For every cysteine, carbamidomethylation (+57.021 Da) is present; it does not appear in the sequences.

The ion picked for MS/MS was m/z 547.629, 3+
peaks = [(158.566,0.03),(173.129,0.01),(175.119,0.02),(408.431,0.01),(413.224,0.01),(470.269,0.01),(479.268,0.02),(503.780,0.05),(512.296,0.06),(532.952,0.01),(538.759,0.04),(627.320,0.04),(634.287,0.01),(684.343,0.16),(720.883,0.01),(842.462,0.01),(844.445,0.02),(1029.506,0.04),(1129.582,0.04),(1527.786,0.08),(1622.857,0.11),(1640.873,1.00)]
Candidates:
  LSERKETLGDVTHR (very high)
Mods: none
Formula: C68H117N23O24
Theoretical neutral mass: 1639.8642 Da
Matched intensity: 83%
Bonds covered: 8 of 13
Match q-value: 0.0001
Protein match: Signal peptidase I (lepB, P00803)
Protein's organism: Escherichia coli
Explained peaks: 175.119 y1 +R, 413.224 y3 +TH, 512.296 y4 +V, 627.320 y5 +D, 684.343 y6 +G, 720.883 y12^2, 1527.786 y13 +S, 844.445 b7, 479.268 b8^2 +L, 1129.582 b10 +GD, 470.269 b8-H2O^2, 173.129 a2, 1640.873 parent

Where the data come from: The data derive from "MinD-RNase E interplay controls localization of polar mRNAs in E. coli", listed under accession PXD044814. The sample under study is from Escherichia coli. Minicells purified and lysed; anti-GFP pull-down of MS2-GFP-bound mRNA-protein complexes; on-bead trypsin digestion, C18 stage tips; nano-UPLC (Easy-nLC1000) 240-min gradient on Q Exactive Plus, HCD; MaxQuant/Perseus analysis. Experimental condition: strain: chi1488 (minicell-producing); material: minicells (cell poles); extract: anti-GFP pull-down of MS2-GFP-bound RNA, on-bead tryptic digest. The peptides result from digestion with trypsin. Tandem mass spectra were obtained on Q Exactive Plus. These are deconvoluted peaks, so an ion of higher charge, the precursor included, can appear at its 1+ m/z.